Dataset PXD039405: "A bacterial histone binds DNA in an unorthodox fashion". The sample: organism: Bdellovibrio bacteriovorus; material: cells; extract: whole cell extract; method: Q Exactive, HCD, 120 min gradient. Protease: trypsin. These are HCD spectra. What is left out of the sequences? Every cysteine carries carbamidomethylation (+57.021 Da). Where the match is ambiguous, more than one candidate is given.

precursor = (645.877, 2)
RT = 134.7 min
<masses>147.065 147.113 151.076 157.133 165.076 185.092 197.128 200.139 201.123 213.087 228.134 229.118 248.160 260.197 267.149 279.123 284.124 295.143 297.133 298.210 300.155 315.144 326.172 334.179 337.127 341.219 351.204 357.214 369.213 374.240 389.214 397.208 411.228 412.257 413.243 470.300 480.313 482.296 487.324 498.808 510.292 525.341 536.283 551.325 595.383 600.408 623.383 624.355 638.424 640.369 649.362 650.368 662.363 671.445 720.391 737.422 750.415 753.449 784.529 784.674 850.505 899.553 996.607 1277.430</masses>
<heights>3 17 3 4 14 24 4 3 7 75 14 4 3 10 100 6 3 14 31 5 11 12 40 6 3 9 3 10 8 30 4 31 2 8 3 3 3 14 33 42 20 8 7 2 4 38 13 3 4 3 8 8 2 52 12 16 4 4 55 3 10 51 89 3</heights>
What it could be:
1. FFPDLALLNIK [high]
Modified residues: none | Share of listed intensity explained: 77% | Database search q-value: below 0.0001 | Source protein: Isomerase (B9G79_10650, A0A1Z3NDG2) | Organism: Bdellovibrio bacteriovorus
Identified fragments:
ion	m/z
y1	147.113
internal PD-CO	185.092
internal LN-CO	200.139
internal DL-CO	201.123
internal PD	213.087
internal LN	228.134
internal DL	229.118
y2	260.197
a2	267.149
b2	295.143
internal LAL	298.210
internal DLA	300.155
internal PDL	326.172
internal LLN	341.219
y3-NH3	357.214
y3	374.240
internal PDLA	397.208
internal ALLN	412.257
internal DLAL	413.243
y4-NH3	470.300
y4	487.324
y9++	498.808
internal PDLAL	510.292
y5	600.408
y6	671.445
y7	784.529
y8	899.553
y9	996.607